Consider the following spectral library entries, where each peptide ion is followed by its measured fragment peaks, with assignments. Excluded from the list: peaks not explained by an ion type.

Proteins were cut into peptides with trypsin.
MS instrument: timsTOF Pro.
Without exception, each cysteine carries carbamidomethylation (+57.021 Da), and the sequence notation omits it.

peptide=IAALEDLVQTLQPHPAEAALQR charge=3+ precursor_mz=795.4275
	[496.76 22.84] [y_9²⁺]
	[545.28 65.90] [y_10²⁺]
	[600.80 33.63] [y_11-NH3²⁺]
	[609.32 86.26] [y_11²⁺]
	[613.31 57.42] [b_6]
	[716.38 62.16] [y_13²⁺]
	[734.06 20.37] [y_20³⁺]
	[780.41 92.40] [y_14²⁺]
	[780.91 100.00] [y_14²⁺ iso1]
	[821.44 24.53] [y_15-NH3²⁺]
	[825.46 32.72] [b_8]
	[829.95 91.51] [y_15²⁺]
	[855.45 44.43] [y_8]
	[886.48 19.90] [y_16²⁺]
	[944.00 41.80] [y_17²⁺]
	[1008.51 78.08] [y_18²⁺]
	[1065.07 39.48] [y_19²⁺]
	[1091.58 46.90] [y_20-H2O²⁺]
	[1149.64 23.14] [b_11-H2O]
How sure: firm, 99%